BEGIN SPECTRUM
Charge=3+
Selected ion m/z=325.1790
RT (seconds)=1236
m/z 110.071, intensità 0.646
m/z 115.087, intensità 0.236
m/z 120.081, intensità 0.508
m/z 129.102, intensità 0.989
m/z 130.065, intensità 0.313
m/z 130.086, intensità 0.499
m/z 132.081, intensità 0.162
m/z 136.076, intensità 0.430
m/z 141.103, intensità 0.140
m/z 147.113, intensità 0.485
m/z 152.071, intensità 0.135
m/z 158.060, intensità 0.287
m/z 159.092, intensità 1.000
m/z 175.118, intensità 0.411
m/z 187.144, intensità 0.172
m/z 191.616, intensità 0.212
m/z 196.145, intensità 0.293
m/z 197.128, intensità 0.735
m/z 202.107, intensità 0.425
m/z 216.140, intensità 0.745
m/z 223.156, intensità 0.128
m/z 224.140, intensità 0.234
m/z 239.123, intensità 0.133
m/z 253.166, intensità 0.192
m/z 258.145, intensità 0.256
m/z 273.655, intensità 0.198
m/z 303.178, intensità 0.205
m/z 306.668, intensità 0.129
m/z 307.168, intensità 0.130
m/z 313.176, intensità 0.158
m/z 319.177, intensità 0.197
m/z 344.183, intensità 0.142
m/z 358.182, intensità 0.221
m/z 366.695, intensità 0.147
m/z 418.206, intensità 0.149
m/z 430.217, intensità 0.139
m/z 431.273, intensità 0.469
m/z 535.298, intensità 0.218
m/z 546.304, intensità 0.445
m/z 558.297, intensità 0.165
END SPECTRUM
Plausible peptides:
1. QLWDGARK (prob. 0.98)
Elemental formula: C43H68N14O12 | Calculated mass: 972.5141 Da | Mass error: +1.1 ppm | Matched intensity: 44% | Backbone bonds with an ion: 4 of 7 | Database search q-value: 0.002 | Residues whose order the peaks leave open: Q1-L2, G5-R7
Marked peaks:
129.102  y1-H2O
130.086  y1-NH3
147.113  y1
159.092  W immonium
216.140  y4++
224.140  b2-H2O
273.655  y5++
319.177  precursor-H2O+++
358.182  y6-NH3++
366.695  y6++
431.273  y4
546.304  y5

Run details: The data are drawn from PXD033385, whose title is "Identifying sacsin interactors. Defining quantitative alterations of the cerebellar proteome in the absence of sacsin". The study's record names Homo sapiens and Mus musculus. Experimental condition: strain: C57BL/6; material: cerebellum; genotype: Sacs knockout; extract: whole tissue lysate (8 M urea); method: Orbitrap Exploris 480. The peptides come from proteins digested with trypsin. Note that fragmentation was by HCD.